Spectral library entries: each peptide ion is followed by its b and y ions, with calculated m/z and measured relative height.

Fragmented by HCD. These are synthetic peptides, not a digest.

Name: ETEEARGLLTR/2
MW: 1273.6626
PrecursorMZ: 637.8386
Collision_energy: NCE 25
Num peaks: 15
175.1190 43 y1
276.1666 8 y2
358.2323 3 y6^2+
360.1401 4 b3
389.2507 9 y3
393.7509 78 y7^2+
458.2722 53 y8^2+
489.1827 4 b4
522.7935 4 y9^2+
559.3562 24 y5
573.3173 100 y10^2+
716.3210 7 b6
886.4265 4 b8
999.5106 13 b9
1100.5582 25 b10

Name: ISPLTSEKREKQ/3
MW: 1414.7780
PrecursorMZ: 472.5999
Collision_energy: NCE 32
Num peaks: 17
147.0764 8 y1
201.1234 20 b2
275.1714 2 y2
298.1761 2 b3
344.7086 5 y5^2+
452.7460 6 y7^2+
503.2698 50 y8^2+
559.8118 40 y9^2+
560.3151 23 y4
599.3399 10 b6
608.3383 100 y10^2+
651.8542 42 y11^2+
688.4100 7 y5
817.4526 4 y6
904.4847 11 y7
1005.5323 20 y8
1118.6165 5 y9

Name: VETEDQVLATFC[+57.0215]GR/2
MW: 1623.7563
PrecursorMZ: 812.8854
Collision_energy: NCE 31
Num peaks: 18
175.1190 5 y1
229.1183 33 b2
232.1404 7 y2
330.1660 9 b3
392.1711 11 y3
459.2086 2 b4
539.2395 21 y4
574.2355 6 b5
640.2872 42 y5
702.2941 9 b6
711.3243 73 y6
801.3625 4 b7
824.4083 100 y7
923.4767 40 y8
1051.5353 22 y9
1166.5623 26 y10
1295.6049 11 y11
1396.6526 17 y12

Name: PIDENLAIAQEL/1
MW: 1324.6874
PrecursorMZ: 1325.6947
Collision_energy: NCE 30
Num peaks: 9
211.1441 9 b2
326.1711 41 b3
455.2137 57 b4
569.2566 48 b5
682.3406 75 b6
753.3777 100 b7
866.4618 43 b8
937.4989 16 b9
1194.6001 9 b11

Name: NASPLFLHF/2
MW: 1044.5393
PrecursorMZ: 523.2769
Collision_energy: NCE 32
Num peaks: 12
166.0863 16 y1
186.0873 100 b2
273.1194 24 b3
303.1452 80 y2
387.2209 51 y6^2+
416.2292 26 y3
430.7369 6 y7^2+
563.2977 38 y4
676.3817 23 y5
773.4344 85 y6
860.4665 44 y7
931.5036 5 y8

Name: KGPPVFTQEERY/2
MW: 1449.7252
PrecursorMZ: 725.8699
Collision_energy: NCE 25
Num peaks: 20
186.1237 2 b2
283.1765 1 b3
338.1823 4 y2
467.2249 12 y3
479.2976 3 b5
584.7853 5 y9^2+
626.3661 2 b6
633.3117 100 y10^2+
635.3329 8 b11^2+
661.8224 15 y11^2+
724.3260 3 y5
825.3737 7 y6
855.4723 1 b8
972.4421 10 y7
984.5149 6 b9
1071.5105 3 y8
1113.5575 2 b10
1168.5634 14 y9
1265.6161 3 y10
1322.6376 12 y11

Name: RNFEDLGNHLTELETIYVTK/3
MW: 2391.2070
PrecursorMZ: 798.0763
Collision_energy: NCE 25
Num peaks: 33
147.1128 8 y1
248.1605 31 y2
347.2289 14 y3
510.2922 15 y4
542.2520 100 b9^2+
598.7940 90 b10^2+
623.3763 5 y5
649.3178 25 b11^2+
655.3661 14 y11^2+
662.2892 51 b5
713.8391 29 b12^2+
723.8956 14 y12^2+
724.4240 12 y6
770.3812 83 b13^2+
775.3734 5 b6
780.9171 2 y13^2+
809.4278 3 y14^2+
832.3948 5 b7
834.9025 20 b14^2+
853.4666 19 y7
865.9698 56 y15^2+
885.4263 25 b15^2+
923.4833 3 y16^2+
941.9683 17 b16^2+
946.4377 29 b8
966.5506 15 y8
1023.5000 31 b17^2+
1073.0342 15 b18^2+
1083.4966 7 b9
1095.5933 17 y9
1123.5580 5 b19^2+
1196.6409 76 y10
1309.7250 19 y11

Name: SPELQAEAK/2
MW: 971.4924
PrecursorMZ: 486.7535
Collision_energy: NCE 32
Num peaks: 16
147.1128 13 y1
185.0921 35 b2
218.1499 34 y2
314.1347 28 b3
330.1898 1 y6^2+
347.1925 7 y3
418.2296 24 y4
427.2187 5 b4
443.2375 100 y8^2+
546.2882 24 y5
555.2773 3 b5
626.3144 3 b6
659.3723 49 y6
755.3570 2 b7
788.4149 53 y7
885.4677 5 y8

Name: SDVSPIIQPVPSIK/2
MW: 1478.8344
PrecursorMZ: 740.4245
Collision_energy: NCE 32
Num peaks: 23
147.1128 7 y1
203.0663 21 b2
260.1969 5 y2
302.1347 42 b3
347.2289 4 y3
389.1667 29 b4
441.2764 2 y8^2+
444.2816 100 y4
486.2195 9 b5
543.3501 3 y5
546.3448 51 y10^2+
589.8608 7 y11^2+
599.3035 8 b6
640.4028 99 y6
712.3876 5 b7
768.4614 16 y7
840.4462 2 b8
881.5455 52 y8
994.6295 15 y9
1036.5674 2 b10
1091.6823 84 y10
1178.7144 22 y11
1277.7827 2 y12

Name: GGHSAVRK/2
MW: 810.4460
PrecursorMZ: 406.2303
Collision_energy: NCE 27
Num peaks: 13
147.1128 8 y1
252.1091 39 b3
303.2139 5 y2
333.1775 24 b7^2+
339.1411 13 b4
349.2088 66 y6^2+
377.7196 14 y7^2+
402.2823 9 y3
410.1783 4 b5
473.3195 32 y4
509.2467 3 b6
560.3515 100 y5
665.3478 4 b7

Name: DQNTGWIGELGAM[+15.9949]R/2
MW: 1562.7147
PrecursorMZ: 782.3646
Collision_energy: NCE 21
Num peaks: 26
175.1190 5 y1
244.0928 20 b2
322.1544 4 y2
358.1357 8 b3
393.1915 4 y3
450.2129 27 y4
459.1834 20 b4
516.2049 8 b5
563.2970 17 y5
603.8004 2 y11^2+
660.8219 15 y12^2+
692.3396 9 y6
702.2842 22 b6
724.8512 2 y13^2+
749.3610 100 y7
815.3682 23 b7
862.4451 58 y8
872.3897 3 b8
1001.4323 5 b9
1048.5244 17 y9
1105.5459 35 y10
1114.5164 8 b10
1171.5378 1 b11
1206.5936 14 y11
1242.5750 1 b12
1320.6365 12 y12

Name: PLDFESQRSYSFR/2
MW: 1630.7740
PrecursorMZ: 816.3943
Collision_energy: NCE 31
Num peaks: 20
175.1190 17 y1
211.1441 5 b2
322.1874 2 y2
326.1711 11 b3
409.2194 3 y3
473.2395 3 b4
515.7569 15 y8^2+
572.2827 3 y4
580.2782 2 y9^2+
602.2820 3 b5
653.8124 100 y10^2+
659.3148 6 y5
711.3259 7 y11^2+
767.8679 3 y12^2+
973.4738 2 b8
1030.5065 2 y8
1060.5059 1 b9
1223.5691 2 b10
1310.6012 2 b11
1457.6696 5 b12

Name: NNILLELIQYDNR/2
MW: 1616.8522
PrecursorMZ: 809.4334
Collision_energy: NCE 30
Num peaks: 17
175.1190 19 y1
229.0931 100 b2
289.1619 30 y2
342.1772 74 b3
404.1888 9 y3
455.2613 20 b4
567.2521 18 y4
568.3453 3 b5
695.3107 32 y5
697.3879 8 b6
808.3948 41 y6
810.4720 4 b7
921.4789 36 y7
1050.5215 62 y8
1163.6055 69 y9
1276.6896 65 y10
1389.7737 8 y11

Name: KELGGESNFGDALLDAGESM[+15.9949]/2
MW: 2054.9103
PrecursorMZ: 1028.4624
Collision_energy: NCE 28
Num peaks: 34
166.0532 26 y1
253.0853 100 y2
258.1448 2 b2
371.2289 6 b3
382.1279 6 y3
439.1493 30 y4
485.2718 2 b5
510.1864 27 y5
567.7567 2 b11^2+
603.2753 8 b12^2+
614.3144 8 b6
625.2134 27 y6
659.8173 7 b13^2+
701.3464 4 b7
716.3594 3 b14^2+
738.2974 21 y7
773.8728 9 b15^2+
809.3914 3 b16^2+
815.3893 12 b8
837.9021 2 b17^2+
851.3815 7 y8
902.4234 5 b18^2+
922.4186 3 y9
945.9395 4 b19^2+
962.4578 16 b9
1019.4792 12 b10
1094.4670 4 y11
1134.5062 13 b11
1205.5433 13 b12
1241.5354 2 y12
1318.6273 19 b13
1431.7114 16 b14
1546.7384 7 b15
1617.7755 4 b16